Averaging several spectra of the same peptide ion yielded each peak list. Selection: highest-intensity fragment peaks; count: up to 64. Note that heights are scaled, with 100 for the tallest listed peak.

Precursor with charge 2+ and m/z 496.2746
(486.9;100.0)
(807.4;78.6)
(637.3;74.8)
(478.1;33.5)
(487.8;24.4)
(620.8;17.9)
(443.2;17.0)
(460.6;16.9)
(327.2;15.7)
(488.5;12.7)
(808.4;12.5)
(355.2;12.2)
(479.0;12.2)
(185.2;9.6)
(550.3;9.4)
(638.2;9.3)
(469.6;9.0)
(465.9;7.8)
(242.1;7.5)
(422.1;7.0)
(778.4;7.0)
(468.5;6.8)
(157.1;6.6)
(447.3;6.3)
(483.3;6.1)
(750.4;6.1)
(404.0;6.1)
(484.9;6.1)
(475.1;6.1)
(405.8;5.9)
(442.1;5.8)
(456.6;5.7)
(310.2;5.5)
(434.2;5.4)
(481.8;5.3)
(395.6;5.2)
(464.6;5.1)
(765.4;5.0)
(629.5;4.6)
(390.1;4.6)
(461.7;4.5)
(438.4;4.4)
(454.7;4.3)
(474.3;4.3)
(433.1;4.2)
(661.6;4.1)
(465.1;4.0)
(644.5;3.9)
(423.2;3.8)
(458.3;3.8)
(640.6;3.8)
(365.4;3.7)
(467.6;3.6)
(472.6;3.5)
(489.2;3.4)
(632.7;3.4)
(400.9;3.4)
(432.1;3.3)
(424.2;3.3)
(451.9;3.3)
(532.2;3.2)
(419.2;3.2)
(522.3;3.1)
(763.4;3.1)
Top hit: ALGISQSSTK, 99%
Theoretical neutral mass: 990.5346 Da | Share of listed intensity explained: 52% | Protein match: Nucleoporin nup146 (nup146, Q09847)
Peak identities:
(486.9;100.0) = p-H2O++
(807.4;78.6) = y8+
(637.3;74.8) = y6+
(478.1;33.5) = unknown
(487.8;24.4) = unknown
(620.8;17.9) = unknown
(443.2;17.0) = unknown
(460.6;16.9) = y9++
(327.2;15.7) = a4+
(488.5;12.7) = unknown
(808.4;12.5) = y8+ isotope
(355.2;12.2) = b4+
(479.0;12.2) = unknown
(185.2;9.6) = b2+
(550.3;9.4) = y5+
(638.2;9.3) = y6+ isotope
(469.6;9.0) = unknown
(465.9;7.8) = unknown
(242.1;7.5) = b3+
(422.1;7.0) = unknown
(778.4;7.0) = unknown
(468.5;6.8) = unknown
(157.1;6.6) = a2+
(447.3;6.3) = unknown
(483.3;6.1) = unknown
(750.4;6.1) = y7+
(404.0;6.1) = unknown
(484.9;6.1) = unknown
(475.1;6.1) = unknown
(405.8;5.9) = unknown
(442.1;5.8) = unknown
(456.6;5.7) = unknown
(310.2;5.5) = unknown
(434.2;5.4) = unknown
(481.8;5.3) = unknown
(395.6;5.2) = unknown
(464.6;5.1) = unknown
(765.4;5.0) = unknown
(629.5;4.6) = unknown
(390.1;4.6) = unknown
(461.7;4.5) = unknown
(438.4;4.4) = unknown
(454.7;4.3) = unknown
(474.3;4.3) = unknown
(433.1;4.2) = unknown
(661.6;4.1) = unknown
(465.1;4.0) = unknown
(644.5;3.9) = unknown
(423.2;3.8) = unknown
(458.3;3.8) = unknown
(640.6;3.8) = unknown
(365.4;3.7) = unknown
(467.6;3.6) = unknown
(472.6;3.5) = unknown
(489.2;3.4) = unknown
(632.7;3.4) = unknown
(400.9;3.4) = unknown
(432.1;3.3) = unknown
(424.2;3.3) = unknown
(451.9;3.3) = unknown
(532.2;3.2) = unknown
(419.2;3.2) = unknown
(522.3;3.1) = unknown
(763.4;3.1) = unknown

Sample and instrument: Origin (species): Schizosaccharomyces pombe. Fragmentation | CID. Low-resolution MS/MS; allow 0.5 m/z on fragment masses.